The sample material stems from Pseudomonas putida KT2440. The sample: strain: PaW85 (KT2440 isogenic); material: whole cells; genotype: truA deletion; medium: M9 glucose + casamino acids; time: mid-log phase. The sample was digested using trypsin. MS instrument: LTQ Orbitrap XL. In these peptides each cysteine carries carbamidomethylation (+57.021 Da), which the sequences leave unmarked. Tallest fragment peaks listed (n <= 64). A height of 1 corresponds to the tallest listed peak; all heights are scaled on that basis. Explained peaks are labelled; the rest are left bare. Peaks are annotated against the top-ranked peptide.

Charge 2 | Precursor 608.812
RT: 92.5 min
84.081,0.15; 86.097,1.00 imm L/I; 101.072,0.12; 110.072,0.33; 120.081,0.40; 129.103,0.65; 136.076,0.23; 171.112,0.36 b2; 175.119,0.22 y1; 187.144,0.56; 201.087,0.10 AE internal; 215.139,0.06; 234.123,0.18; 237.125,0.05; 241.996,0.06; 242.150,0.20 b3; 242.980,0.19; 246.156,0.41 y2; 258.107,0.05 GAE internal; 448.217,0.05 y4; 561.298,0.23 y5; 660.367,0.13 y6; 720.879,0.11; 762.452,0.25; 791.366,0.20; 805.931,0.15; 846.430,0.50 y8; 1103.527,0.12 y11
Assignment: LGAEGEVLSDAR
Estimated confidence: confident, 99%
Alternative assignments: none in contention
PTMs: none | Chemical formula: C50H85N15O20 | Calculated mass: 1215.6095 Da | Share of listed intensity explained: 48% | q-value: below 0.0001 | Precursor neutral mass: 1215.609 Da | Residues whose order the peaks leave open: G5-E6, S9-D10